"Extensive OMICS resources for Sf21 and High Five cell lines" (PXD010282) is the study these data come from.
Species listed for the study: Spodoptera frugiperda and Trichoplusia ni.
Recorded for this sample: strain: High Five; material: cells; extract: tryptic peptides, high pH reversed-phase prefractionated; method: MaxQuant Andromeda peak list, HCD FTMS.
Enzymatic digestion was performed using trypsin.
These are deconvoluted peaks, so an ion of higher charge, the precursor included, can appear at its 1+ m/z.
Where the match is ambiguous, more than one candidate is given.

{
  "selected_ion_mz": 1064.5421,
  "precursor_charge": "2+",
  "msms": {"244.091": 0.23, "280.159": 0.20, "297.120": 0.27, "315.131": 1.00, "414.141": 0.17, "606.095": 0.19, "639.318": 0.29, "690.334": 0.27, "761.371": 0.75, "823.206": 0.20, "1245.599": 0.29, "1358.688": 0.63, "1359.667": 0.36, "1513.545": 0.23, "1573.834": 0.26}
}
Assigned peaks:
b3	315.131
y7	761.371
y12	1358.688
y11	1245.599
b6-H2O	639.318
b3-H2O	297.120
y6	690.334
b2	244.091
Putative peptide: ENALQTILDQLQAADVEEK
P(correct): 90%
Modified residues: none | Calculated monoisotopic mass: 2127.0695 Da | Precursor error: +0.0 ppm | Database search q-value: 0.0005 | Protein: HEAT repeat-containing protein 3 (LOC113497036, A0A7E5VVC6) | Location: 34-52 | Species: Trichoplusia ni | Residues the ladder does not order: E1-N2, L4-I7, D9-Q12, A14-K19